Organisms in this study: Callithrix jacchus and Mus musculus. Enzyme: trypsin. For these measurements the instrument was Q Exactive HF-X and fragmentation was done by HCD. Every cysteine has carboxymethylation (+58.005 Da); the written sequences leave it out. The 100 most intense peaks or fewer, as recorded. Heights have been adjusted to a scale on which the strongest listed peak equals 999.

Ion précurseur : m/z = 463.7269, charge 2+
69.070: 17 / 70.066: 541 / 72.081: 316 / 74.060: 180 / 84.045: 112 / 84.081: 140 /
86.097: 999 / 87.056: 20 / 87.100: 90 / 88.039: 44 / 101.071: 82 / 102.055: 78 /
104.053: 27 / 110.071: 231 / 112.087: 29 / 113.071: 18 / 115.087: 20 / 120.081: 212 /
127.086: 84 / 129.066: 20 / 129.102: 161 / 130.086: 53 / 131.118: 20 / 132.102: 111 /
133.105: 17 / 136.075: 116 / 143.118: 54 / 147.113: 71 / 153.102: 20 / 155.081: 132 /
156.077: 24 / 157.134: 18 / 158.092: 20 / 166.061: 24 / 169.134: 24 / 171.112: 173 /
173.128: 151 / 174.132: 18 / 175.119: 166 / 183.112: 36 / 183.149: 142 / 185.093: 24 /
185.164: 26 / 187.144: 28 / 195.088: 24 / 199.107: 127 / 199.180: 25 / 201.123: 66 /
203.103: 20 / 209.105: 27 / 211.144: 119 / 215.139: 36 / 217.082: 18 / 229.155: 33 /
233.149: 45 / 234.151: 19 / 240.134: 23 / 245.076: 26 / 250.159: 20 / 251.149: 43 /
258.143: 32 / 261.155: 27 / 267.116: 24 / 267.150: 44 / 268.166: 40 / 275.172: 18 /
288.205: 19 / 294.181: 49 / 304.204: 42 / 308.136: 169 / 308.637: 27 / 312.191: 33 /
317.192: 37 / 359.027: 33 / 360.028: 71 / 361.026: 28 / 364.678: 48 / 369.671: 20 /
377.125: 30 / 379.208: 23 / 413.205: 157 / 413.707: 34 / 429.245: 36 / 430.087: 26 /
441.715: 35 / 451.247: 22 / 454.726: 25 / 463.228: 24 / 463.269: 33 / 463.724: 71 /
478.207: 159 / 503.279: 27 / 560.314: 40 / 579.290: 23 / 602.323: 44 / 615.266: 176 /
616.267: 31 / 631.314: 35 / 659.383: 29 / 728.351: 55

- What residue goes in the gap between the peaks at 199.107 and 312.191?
  Measured gap 113.084 versus residue mass 113.084: a match to leucine or isoleucine (L/I).

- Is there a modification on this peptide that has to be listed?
  None to report.

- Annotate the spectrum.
  70.066 is imm(P); 74.060 is a1; 86.097 is imm(L/I); 87.100 is imm(L/I) isotope; 110.071 is imm(H); 112.087 is imm(R-17); 158.092 is y1-17; 171.112 is a2; 175.119 is y1; 183.149 is int(PL-28); 199.107 is b2; 211.144 is int(PL); 251.149 is int(LH); 294.181 is b3-18; 308.136 is y5^2; 308.637 is y5^2 isotope; 312.191 is b3; 317.192 is y3; 364.678 is y6^2; 413.205 is y7^2; 413.707 is y7^2 isotope; 454.726 is parent-18^2; 478.207 is y4; 615.266 is y5; 616.267 is y5 isotope; 728.351 is y6

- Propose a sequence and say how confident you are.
  1. TPLHCAAR, almost certain, 99%